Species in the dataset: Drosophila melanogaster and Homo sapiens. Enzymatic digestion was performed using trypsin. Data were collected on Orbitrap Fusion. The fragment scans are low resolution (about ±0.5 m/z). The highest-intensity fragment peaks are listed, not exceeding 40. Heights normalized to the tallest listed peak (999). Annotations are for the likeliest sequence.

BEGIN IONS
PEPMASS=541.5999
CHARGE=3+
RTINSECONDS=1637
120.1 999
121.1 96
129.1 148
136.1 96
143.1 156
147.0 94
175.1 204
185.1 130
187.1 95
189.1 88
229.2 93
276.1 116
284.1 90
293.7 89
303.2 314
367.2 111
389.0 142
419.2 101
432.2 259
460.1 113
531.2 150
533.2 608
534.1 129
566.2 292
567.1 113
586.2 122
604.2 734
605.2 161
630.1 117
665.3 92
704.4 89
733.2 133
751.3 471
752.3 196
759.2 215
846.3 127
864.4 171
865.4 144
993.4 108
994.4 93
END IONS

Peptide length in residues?
14 residues in total.

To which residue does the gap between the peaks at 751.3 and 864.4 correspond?
Difference 113.1, in line with leucine or isoleucine (L/I) (residue mass 113.1).

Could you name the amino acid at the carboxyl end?
R = arginine.

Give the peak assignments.
ion	m/z
y(1)	175.1
y(2)	303.2
y(3)	432.2
y(4)	533.2
y(5)	604.2
y(6)	751.3
y(7)	864.4
y(8)	993.4
b(2)	143.1
b(5)	531.2
b(6)	630.1
b(7)	759.2
y(5)-H2O	586.2
immonium F	120.1
y(4) 13C	534.1
y(5) 13C	605.2
y(6) 13C	752.3

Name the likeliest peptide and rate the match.
AALDC[Carbamidomethyl]VELFATEQR (confidence 0.99)

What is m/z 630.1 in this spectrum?
The ion b(6) gives the peak at m/z 630.1; it corresponds to the first 6 residues (AALDCV), charge 1+.

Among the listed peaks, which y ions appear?
y1, y2, y3, y4, y5, y6, y7 and y8.